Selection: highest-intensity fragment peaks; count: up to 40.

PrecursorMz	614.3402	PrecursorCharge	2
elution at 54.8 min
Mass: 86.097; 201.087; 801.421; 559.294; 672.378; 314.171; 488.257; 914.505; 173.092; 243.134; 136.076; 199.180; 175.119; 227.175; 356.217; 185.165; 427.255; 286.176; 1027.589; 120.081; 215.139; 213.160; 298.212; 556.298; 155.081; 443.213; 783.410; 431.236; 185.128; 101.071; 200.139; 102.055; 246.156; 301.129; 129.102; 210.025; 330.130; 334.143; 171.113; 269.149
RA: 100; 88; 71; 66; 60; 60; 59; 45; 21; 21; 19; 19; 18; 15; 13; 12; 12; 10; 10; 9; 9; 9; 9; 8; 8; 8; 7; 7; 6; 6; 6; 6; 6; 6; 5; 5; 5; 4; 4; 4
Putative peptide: LAEIEALGQQR - confident
PTMs: none | Elemental formula: C52H90N16O18 | Monoisotopic mass: 1226.6619 Da | Mass error: +3.2 ppm | Matched intensity: 73% | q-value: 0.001 | Observed mass: 1226.666 Da
Matched peaks: 86.10 is imm. L/I | 101.07 is imm. Q | 102.06 is imm. E | 171.11 is internal-LG | 173.09 is internal-AE-CO | 175.12 is y1 | 185.13 is b2 | 201.09 is internal-AE | 215.14 is internal-EI-CO | 243.13 is internal-EI | 286.18 is a3 | 314.17 is b3 | 427.26 is b4 | 431.24 is y3 | 443.21 is internal-AEIE | 488.26 is y4 | 556.30 is b5 | 672.38 is y6 | 783.41 is y7-H2O | 801.42 is y7 | 914.51 is y8

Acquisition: The peptides result from digestion with trypsin. Peptides were fragmented with HCD and the spectra were recorded on Q Exactive.